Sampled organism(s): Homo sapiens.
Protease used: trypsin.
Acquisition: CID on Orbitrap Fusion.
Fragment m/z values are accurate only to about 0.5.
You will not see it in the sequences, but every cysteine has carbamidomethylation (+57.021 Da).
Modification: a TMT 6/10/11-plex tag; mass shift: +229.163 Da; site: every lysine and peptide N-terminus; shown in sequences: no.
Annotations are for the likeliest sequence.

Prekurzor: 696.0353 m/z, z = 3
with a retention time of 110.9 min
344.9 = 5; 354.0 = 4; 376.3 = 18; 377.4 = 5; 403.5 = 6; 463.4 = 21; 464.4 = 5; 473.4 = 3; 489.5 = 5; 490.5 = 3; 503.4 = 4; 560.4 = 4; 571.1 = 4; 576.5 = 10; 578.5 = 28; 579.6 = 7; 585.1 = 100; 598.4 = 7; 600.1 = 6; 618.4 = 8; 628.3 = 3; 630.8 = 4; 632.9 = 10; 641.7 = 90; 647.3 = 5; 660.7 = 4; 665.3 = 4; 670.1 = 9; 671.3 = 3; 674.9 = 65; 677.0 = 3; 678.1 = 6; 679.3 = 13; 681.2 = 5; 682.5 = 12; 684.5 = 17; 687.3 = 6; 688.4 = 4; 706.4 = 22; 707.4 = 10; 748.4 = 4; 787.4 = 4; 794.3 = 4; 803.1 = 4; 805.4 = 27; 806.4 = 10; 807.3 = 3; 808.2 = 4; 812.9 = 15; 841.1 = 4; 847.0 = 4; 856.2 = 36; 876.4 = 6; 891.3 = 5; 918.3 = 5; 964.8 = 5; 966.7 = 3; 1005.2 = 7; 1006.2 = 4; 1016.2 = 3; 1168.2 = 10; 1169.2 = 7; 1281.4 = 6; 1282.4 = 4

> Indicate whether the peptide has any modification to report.
No, none.

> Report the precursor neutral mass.
It is 2085.084 Da, since (m/z − 1.00728) × 3 gives that value.

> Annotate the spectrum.
376.3 [y(1)+], 377.4 [y(1)+ M+1], 463.4 [y(2)+], 464.4 [y(2)+ M+1], 578.5 [y(3)+], 579.6 [y(3)+ M+1], 585.1 [b(8)++], 598.4 [y(8)++], 641.7 [b(9)++], 706.4 [y(4)+], 707.4 [y(4)+ M+1], 805.4 [y(5)+], 806.4 [y(5)+ M+1], 812.9 [b(12)++], 856.2 [b(13)++], 891.3 [b(6)+]

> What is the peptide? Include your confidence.
* SLSDCVNYIVQDSK | 99%